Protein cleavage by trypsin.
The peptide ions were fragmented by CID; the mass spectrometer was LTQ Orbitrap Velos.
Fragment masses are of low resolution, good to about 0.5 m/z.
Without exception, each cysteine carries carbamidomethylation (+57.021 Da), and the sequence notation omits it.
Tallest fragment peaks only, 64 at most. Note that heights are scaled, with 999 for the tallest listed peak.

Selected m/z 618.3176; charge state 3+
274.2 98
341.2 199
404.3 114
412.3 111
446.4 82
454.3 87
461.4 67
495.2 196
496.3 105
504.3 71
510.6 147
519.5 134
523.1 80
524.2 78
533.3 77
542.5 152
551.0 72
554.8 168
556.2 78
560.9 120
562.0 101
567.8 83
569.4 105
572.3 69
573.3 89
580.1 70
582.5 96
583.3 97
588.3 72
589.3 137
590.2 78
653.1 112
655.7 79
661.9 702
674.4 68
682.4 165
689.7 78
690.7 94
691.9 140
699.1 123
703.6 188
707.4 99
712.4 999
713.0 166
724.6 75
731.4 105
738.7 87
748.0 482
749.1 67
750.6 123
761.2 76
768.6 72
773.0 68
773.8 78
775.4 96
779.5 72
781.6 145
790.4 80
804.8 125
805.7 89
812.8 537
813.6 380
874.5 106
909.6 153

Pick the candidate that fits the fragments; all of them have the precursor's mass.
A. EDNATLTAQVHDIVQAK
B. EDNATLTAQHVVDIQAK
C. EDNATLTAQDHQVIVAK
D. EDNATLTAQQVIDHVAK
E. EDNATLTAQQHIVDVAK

Choice D (EDNATLTAQQVIDHVAK). Matched fragment ions of the b and y series: 7 for A, 7 for B, 8 for C, 12 for D and 9 for E.

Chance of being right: 99%
Assigned peaks: b4-H2O at 412.3, y4 at 454.3, y9++ at 519.5, y10++ at 554.8, y5 at 569.4, y12++ at 661.9, y6 at 682.4, y13++ at 712.4, y14++ at 748.0, y7 at 781.6, y8 at 909.6